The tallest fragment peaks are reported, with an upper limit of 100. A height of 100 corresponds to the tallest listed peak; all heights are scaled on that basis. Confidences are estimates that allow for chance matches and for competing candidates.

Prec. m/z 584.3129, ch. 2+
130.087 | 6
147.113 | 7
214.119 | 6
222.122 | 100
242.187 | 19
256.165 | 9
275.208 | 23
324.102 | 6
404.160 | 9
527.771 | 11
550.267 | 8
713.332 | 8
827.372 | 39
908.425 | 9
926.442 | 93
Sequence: IKVNYC[Carbamidomethyl]DKK
Estimated confidence: very high
Molecular formula: C51H86N14O15S
Theoretical neutral mass: 1166.6118 Da
Precursor error: -0.5 ppm
Bond coverage: 7 of 8
Protein: Phosphatidylglycerol/phosphatidylinositol transfer protein (KK1_038969, A0A151RAP7)
Protein's organism: Cajanus cajan
Precursor neutral mass: 1166.611 Da
Peak labels: 130.087 (y1-NH3), 147.113 (y1), 214.119 (int. VN), 242.187 (b2), 275.208 (y2), 324.102 (int. YC[Carbamidomethyl]), 404.160 (int. C[Carbamidomethyl]DK), 527.771 (y8++), 550.267 (y4), 713.332 (y5), 827.372 (y6), 908.425 (y7-H2O), 926.442 (y7)

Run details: Origin (species): Cajanus cajan. Recorded for this sample: material: leaf. Cleavage enzyme: trypsin. The instrument used was Q Exactive HF.